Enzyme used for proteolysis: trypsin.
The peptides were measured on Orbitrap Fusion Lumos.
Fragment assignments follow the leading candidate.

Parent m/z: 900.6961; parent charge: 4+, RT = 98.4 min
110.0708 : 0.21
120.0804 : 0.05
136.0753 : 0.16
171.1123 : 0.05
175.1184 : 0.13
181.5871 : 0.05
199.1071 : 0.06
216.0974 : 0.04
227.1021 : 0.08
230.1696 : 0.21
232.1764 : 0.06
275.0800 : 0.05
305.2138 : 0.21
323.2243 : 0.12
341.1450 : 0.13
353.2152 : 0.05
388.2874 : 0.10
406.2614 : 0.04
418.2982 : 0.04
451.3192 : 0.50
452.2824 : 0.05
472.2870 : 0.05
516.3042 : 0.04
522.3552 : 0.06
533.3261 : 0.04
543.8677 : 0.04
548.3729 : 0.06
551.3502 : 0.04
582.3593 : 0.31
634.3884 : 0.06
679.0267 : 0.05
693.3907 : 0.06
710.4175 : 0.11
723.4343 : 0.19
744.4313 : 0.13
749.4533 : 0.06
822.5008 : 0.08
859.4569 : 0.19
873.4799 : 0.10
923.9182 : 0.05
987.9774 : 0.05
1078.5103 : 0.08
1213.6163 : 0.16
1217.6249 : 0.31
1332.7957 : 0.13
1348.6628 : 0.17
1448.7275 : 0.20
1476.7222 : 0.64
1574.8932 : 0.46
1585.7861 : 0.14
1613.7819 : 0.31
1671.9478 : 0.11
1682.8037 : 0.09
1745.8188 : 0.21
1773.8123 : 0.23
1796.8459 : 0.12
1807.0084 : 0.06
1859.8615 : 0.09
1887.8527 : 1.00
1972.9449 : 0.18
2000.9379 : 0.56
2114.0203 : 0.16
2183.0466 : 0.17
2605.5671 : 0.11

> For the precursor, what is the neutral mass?
Take the m/z, subtract 1.00728, multiply what remains by 4, and you get 3598.755 Da.

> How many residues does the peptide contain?
24 residues in total.

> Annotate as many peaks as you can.
immonium H at 110.0708, immonium Y at 136.0753, internal-PE-CO at 199.1071, internal-PE at 227.1021, internal-C[Carbamidomethyl]N at 275.0800, tag ion at 305.2138, internal-PEN at 341.1450, y1 at 451.3192, y2 at 582.3593, y3-NH3 at 693.3907, y3 at 710.4175, b4 at 744.4313, b5 at 859.4569, y4 at 873.4799, y7 at 1213.6163, b8 at 1217.6249, b9 at 1348.6628, a10 at 1448.7275, b10 at 1476.7222, a11 at 1585.7861, b11 at 1613.7819, a12 at 1745.8188, b12 at 1773.8123, a13 at 1859.8615, b13 at 1887.8527, a14 at 1972.9449, b14 at 2000.9379, b15 at 2114.0203

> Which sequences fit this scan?
[TMTpro]-ARPDDLMNMQHC[Carbamidomethyl]NLLC[Carbamidomethyl]LPENYQMK[TMTpro] (prob. 0.99)

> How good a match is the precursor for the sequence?
The calculated m/z comes out at 900.6941, for an error of +2.2 ppm.